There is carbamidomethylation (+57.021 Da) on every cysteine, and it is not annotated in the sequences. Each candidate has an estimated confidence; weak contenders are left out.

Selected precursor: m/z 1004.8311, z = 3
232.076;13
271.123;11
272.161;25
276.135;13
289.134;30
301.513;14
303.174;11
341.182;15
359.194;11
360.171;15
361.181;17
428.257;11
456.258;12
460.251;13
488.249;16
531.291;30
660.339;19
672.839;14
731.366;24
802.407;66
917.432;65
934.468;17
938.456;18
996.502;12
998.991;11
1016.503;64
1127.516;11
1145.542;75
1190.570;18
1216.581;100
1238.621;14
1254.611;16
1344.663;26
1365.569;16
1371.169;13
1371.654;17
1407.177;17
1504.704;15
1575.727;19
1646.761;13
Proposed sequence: TVASFQNTKFELAACKAEVDAAEAVADR 0.99
Mods: only the fixed ones
Elemental formula: C129H206N36O45S
Error: +1.9 ppm
Backbone bonds with an ion: 16 of 27
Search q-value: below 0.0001
Neutral mass: 3011.471 Da
Interpreted peaks: 1216.58 = y12, 1145.54 = y11, 802.41 = y8, 917.43 = y9, 1016.50 = y10, 531.29 = y5, 289.13 = CK internal, 1344.66 = y13, 272.16 = b3, 731.37 = y7, 660.34 = y6, 1575.73 = y15, 361.18 = y3, 934.47 = b17(2+), 488.25 = b5-H2O, 341.18 = b4-H2O, 1504.70 = y14, 360.17 = ACK internal, 672.84 = y13(2+), 460.25 = y4, 1646.76 = y16, 1371.17 = y25(2+), 232.08 = AC internal, 276.14 = FQ internal, 998.99 = b18(2+), 359.19 = b4, 1127.52 = y11-H2O

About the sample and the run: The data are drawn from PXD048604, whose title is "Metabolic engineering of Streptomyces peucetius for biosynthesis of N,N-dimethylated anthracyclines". Sample species: Streptomyces peucetius subsp. caesius. Peptides were generated by digestion with trypsin. The mass spectrometer used was Q Exactive HF, with HCD as the fragmentation method.